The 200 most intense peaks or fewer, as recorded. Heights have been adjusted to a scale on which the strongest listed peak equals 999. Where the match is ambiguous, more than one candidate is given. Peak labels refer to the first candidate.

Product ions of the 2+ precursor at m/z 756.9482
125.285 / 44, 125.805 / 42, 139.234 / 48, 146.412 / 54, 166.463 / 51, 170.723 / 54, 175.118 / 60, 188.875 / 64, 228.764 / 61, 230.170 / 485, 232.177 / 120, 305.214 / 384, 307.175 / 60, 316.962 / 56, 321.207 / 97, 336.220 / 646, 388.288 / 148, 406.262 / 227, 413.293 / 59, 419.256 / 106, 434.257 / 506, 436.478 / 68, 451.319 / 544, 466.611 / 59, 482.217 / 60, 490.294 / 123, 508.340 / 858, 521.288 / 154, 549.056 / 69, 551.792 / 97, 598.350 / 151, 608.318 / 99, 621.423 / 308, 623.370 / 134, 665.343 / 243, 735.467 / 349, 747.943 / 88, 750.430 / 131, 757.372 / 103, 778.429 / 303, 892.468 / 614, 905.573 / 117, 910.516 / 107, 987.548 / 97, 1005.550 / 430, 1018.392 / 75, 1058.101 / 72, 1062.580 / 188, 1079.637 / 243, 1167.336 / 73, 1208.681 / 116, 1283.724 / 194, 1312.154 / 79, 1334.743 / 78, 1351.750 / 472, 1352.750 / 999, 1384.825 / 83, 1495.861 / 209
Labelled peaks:
  451.319 y1
  508.340 y2
  621.423 y3
  735.467 y4
  905.573 y6
  1079.637 y8
  434.257 b1
  521.288 b2
  608.318 b3
  665.343 b4
  778.429 b5
  892.468 b6
  1005.550 b7
  1062.580 b8
  987.548 b7-H2O
  406.262 a1
  750.430 a5
  747.943 p-H2O^2
  305.214 cleaved tag
Interpretation: (tmtpro)-ESSGLNLGK(tmtpro), 99%
Mass error: +0.9 ppm; Bond coverage: 8 of 8; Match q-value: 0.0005; From protein: Myozenin-1 (Myoz1, Q9JK37); Protein's organism: Mus musculus; Measured neutral mass: 1511.882 Da

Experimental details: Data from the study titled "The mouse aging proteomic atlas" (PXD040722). Material from Mus musculus was analysed. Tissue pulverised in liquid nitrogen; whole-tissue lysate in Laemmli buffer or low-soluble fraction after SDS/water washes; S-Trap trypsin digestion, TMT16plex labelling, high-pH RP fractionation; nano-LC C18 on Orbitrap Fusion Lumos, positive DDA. Recorded for this sample: strain: C57BL/6J; genotype: wild type; mixed in run: ages 6, 15, 24 and 30 months. Proteins were digested with trypsin. The mass spectrometer was Orbitrap Fusion Lumos.